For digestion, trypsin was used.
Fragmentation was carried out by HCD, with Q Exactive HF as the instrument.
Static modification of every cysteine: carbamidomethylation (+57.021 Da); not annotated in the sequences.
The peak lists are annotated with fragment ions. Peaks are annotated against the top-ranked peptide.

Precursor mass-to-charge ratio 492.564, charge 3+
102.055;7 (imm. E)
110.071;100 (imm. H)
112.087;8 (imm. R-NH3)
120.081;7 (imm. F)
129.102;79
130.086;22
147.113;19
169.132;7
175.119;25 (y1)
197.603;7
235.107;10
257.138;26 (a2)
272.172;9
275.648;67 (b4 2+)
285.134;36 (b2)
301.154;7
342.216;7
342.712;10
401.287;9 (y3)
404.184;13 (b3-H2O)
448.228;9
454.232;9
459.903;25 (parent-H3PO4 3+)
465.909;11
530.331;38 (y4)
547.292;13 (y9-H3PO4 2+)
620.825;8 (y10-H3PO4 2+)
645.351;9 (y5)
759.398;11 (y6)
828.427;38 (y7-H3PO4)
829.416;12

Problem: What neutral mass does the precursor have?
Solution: 1474.670 Da. Working: subtract the proton mass 1.00728 from the m/z, then multiply by 3.

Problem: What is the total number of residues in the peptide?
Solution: 11 amino acid residues.

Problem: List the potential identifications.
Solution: HFHKS[Phospho]NDEILR [firm, 99%]

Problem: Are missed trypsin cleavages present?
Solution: Missed cleavages: 1; C-terminal to K4.

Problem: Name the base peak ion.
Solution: The ion observed at m/z 110.071 is imm. H. It represents the immonium ion of histidine.

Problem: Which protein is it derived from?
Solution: LNS2/PITP domain-containing protein (lpin-1, Q9XXT5), residues 234 to 244.